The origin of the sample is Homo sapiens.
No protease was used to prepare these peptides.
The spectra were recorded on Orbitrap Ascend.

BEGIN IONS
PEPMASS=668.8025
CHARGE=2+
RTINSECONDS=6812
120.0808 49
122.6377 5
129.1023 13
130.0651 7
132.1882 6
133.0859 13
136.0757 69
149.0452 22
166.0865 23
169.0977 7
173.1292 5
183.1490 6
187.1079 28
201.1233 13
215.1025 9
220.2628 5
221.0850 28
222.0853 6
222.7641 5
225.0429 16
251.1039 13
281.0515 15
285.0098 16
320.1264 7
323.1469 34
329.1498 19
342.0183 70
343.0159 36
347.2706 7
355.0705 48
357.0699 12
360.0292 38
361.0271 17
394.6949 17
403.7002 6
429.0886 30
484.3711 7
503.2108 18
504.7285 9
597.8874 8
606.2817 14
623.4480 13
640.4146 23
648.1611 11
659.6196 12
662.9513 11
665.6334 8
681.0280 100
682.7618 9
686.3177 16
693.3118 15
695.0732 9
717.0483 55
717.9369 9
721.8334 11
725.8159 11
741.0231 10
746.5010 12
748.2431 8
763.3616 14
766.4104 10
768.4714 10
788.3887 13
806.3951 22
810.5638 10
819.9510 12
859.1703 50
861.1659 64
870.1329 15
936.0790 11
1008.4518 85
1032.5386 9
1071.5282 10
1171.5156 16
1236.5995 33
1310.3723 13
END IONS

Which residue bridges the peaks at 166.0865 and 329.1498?
They sit 163.0633 apart, and that matches tyrosine (Y) (residue mass 163.0633).

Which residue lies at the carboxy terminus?
Phenylalanine, written F.

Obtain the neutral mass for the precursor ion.
It is 1335.590 Da, since (m/z − 1.00728) × 2 gives that value.

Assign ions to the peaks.
y1 +F (166.0865) | y2 +Y (329.1498) | b3 +NHA (323.1469) | b5 +PW (606.2817) | b6 +S (693.3118) | b7 +I (806.3951) | b7++ (403.7002) | b9 +SD (1008.4518) | b9++ (504.7285) | b10 +Y (1171.5156) | b7-H2O (788.3887) | b7-H2O++ (394.6949) | int. PWSISD (686.3177) | imm(F) (120.0808) | imm(Y) (136.0757)

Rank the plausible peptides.
1. NHAPWSISDYF (confident, 99%)

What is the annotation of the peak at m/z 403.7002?
The m/z 403.7002 peak is b7++, meaning the first 7 residues (NHAPWSI), charge 2+.